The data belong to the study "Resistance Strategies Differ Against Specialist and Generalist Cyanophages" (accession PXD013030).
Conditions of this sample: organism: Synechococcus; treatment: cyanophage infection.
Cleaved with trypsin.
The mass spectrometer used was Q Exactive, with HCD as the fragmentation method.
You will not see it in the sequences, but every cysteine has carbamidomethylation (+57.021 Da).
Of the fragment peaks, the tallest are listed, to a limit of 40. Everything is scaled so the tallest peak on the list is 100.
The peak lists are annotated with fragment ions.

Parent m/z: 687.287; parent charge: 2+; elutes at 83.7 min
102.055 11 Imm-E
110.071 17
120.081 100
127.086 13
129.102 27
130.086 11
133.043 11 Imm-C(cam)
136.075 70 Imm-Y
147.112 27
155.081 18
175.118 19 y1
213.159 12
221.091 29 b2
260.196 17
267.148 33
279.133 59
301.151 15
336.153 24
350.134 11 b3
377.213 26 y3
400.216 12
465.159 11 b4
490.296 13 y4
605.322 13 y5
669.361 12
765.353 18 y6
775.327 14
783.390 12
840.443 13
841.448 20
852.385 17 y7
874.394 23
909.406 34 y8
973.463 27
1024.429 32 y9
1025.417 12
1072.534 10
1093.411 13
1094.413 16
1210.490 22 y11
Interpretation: YGEN[Deamidated]GSCDITTR - 99%
Mods: deamidation on N4; Formula: C54H84N16O24S; Calculated mass: 1372.5565 Da; Intensity explained: 38%; Bonds covered: 10 of 11; Precursor neutral mass: 1372.559 Da